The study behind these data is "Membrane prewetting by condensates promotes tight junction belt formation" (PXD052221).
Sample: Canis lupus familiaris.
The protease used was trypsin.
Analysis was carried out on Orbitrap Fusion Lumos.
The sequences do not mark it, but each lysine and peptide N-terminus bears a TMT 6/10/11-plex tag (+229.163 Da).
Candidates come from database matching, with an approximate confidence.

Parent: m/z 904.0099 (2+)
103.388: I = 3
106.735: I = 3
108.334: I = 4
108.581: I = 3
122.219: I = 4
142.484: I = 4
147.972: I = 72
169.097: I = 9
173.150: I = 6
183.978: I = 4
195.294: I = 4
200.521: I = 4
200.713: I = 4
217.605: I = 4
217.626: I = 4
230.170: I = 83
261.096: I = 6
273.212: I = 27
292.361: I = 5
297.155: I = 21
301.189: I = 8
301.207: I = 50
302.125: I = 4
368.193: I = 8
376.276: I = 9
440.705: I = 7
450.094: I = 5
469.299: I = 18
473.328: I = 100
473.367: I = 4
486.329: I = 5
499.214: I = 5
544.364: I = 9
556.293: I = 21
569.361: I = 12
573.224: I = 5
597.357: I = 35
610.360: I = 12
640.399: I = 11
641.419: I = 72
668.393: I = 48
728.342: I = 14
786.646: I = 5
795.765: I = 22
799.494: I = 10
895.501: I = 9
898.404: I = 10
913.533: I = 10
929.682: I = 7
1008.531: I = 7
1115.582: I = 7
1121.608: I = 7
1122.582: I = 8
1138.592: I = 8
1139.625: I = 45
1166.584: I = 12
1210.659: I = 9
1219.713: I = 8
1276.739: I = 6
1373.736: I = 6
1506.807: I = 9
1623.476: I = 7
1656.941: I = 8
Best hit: APAQAPENGTPAPK
P(correct): 99%
Mods: only the fixed ones
Calculated monoisotopic mass: 1806.0041 Da
Precursor mass error: +0.6 ppm
Explained intensity: 65%
Backbone bonds with an ion: 10 of 13
Organism: Canis lupus
Precursor neutral mass: 1806.005 Da
Stretches of unproven order: P2-A3, P6-E7, G9-T10
Interpreted peaks:
103.388: I = 3 n/a
106.735: I = 3 n/a
108.334: I = 4 n/a
108.581: I = 3 n/a
122.219: I = 4 n/a
142.484: I = 4 n/a
147.972: I = 72 n/a
169.097: I = 9 PA internal
173.150: I = 6 n/a
183.978: I = 4 n/a
195.294: I = 4 n/a
200.521: I = 4 n/a
200.713: I = 4 n/a
217.605: I = 4 n/a
217.626: I = 4 n/a
230.170: I = 83 tag ion
261.096: I = 6 n/a
273.212: I = 27 a1
292.361: I = 5 n/a
297.155: I = 21 PAQ internal
301.189: I = 8 n/a
301.207: I = 50 b1
302.125: I = 4 n/a
368.193: I = 8 PAQA internal
376.276: I = 9 y1
440.705: I = 7 n/a
450.094: I = 5 n/a
469.299: I = 18 b3
473.328: I = 100 y2
473.367: I = 4 n/a
486.329: I = 5 n/a
499.214: I = 5 PENGT internal
544.364: I = 9 y3
556.293: I = 21 n/a
569.361: I = 12 a4
573.224: I = 5 n/a
597.357: I = 35 b4
610.360: I = 12 n/a
640.399: I = 11 a5
641.419: I = 72 y4
668.393: I = 48 b5
728.342: I = 14 n/a
786.646: I = 5 n/a
795.765: I = 22 n/a
799.494: I = 10 y6
895.501: I = 9 prec-NH3++
898.404: I = 10 n/a
913.533: I = 10 y7
929.682: I = 7 n/a
1008.531: I = 7 b8
1115.582: I = 7 n/a
1121.608: I = 7 y9-H2O
1122.582: I = 8 n/a
1138.592: I = 8 n/a
1139.625: I = 45 y9
1166.584: I = 12 n/a
1210.659: I = 9 y10
1219.713: I = 8 n/a
1276.739: I = 6 n/a
1373.736: I = 6 n/a
1506.807: I = 9 y13
1623.476: I = 7 n/a
1656.941: I = 8 n/a